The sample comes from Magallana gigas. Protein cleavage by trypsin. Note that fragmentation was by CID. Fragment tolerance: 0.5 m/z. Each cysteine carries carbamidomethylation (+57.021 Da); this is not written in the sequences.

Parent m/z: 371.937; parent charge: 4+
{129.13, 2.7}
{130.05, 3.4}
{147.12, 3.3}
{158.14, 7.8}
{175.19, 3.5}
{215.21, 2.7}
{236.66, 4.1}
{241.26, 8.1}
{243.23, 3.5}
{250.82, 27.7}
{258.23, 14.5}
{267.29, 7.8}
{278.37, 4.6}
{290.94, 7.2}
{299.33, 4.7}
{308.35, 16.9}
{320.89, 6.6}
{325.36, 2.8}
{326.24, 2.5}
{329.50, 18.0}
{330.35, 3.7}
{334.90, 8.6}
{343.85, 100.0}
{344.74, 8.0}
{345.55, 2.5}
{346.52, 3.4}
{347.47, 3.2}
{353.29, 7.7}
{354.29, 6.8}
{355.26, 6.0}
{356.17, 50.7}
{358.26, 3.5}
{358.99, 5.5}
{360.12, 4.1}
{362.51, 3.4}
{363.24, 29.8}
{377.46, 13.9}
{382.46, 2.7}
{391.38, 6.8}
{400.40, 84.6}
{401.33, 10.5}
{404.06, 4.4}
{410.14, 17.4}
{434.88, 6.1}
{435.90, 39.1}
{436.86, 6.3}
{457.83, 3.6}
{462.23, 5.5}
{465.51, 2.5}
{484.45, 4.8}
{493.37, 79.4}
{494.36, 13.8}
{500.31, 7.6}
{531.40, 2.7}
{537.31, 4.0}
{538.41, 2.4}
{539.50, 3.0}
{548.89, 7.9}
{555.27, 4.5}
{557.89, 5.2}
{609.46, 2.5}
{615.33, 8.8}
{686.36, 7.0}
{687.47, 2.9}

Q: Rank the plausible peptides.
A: TRIEDALMNHER (99%)

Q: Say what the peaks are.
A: y_1-NH3 158.14; y_1 175.19; b_4^2+ 250.82; b_2 258.23; b_5^2+ 308.35; y_8^3+ 329.50; b_6^2+ 343.85; b_3-H2O 353.29; y_6^2+ or b_7^2+ 400.40; y_10^3+ 410.14; y_7^2+ 435.90; y_8^2+ 493.37; b_4 500.31; y_4-H2O 537.31; y_4 555.27; b_5 615.33

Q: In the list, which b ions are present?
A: b2, b4, b5 and b6.

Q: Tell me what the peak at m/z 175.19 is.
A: m/z: 175.19 | Ion: y_1 | Description: the last residue (R), charge 1+

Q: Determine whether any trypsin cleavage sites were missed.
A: Count: 1. Location: after R2.